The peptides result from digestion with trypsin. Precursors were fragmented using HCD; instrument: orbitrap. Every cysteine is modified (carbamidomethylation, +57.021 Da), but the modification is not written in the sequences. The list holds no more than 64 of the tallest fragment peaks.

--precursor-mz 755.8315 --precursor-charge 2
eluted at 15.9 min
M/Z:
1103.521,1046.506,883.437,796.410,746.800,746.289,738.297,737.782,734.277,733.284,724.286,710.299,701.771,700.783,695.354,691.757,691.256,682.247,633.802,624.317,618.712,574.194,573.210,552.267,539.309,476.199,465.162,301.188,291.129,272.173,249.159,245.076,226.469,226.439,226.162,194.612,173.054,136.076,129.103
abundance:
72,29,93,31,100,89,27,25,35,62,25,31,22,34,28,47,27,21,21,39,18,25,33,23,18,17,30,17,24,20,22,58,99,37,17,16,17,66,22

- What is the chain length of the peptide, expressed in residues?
  It contains 14 residues.

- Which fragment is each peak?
  136.076 = imm. Y | 245.076 = b2+ | 272.173 = y2+ | 465.162 = b4+ | 552.267 = y11++ | 624.317 = y6+ | 633.802 = y12++ | 695.354 = y7+ | 796.410 = y8+ | 883.437 = y9+ | 1046.506 = y10+ | 1103.521 = y11+

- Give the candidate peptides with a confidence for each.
  DEYGYSTASGHAPR [firm]